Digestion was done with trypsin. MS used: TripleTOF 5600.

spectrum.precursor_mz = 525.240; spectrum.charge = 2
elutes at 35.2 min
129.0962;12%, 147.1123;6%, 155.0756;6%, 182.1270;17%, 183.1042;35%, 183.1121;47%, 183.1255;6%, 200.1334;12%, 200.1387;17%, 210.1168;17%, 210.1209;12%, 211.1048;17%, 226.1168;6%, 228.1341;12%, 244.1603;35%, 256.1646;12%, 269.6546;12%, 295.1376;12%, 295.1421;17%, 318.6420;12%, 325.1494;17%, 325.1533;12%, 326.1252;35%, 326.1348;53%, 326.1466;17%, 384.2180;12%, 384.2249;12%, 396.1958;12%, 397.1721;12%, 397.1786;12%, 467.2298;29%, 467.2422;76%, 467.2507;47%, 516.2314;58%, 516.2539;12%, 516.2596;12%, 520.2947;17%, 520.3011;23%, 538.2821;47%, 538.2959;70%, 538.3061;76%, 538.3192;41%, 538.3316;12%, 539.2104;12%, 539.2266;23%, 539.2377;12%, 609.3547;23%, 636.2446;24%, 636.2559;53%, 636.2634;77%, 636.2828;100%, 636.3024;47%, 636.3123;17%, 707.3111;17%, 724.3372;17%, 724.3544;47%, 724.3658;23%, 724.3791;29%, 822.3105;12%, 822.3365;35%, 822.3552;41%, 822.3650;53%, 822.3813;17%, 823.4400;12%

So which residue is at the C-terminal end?
It is lysine (K).

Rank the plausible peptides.
QVDAPGAS(ph)PK - very strong, 99%

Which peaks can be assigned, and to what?
636.2828 y6
538.2959 y6-H3PO4
516.2314 precursor-H2O²⁺
326.1348 b3-NH3
822.3365 y8
539.2266 y5
724.3658 y8-H3PO4
200.1387 a2
211.1048 b2-NH3
325.1494 b3-H2O
707.3111 y7
210.1209 b2-H2O
228.1341 b2
269.6546 y6-H3PO4²⁺
318.6420 y6²⁺
384.2249 y4-H3PO4
397.1721 b4-NH3
823.4400 y9-H3PO4
147.1123 y1
226.1168 int(APG)

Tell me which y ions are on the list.
y1, y5, y6, y7 and y8.

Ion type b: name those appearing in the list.
b2.

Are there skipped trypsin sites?
No site was missed.

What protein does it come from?
RRM domain-containing protein (CHLRE_04g213905v5, A0A2K3DTX1), residues 10 to 19.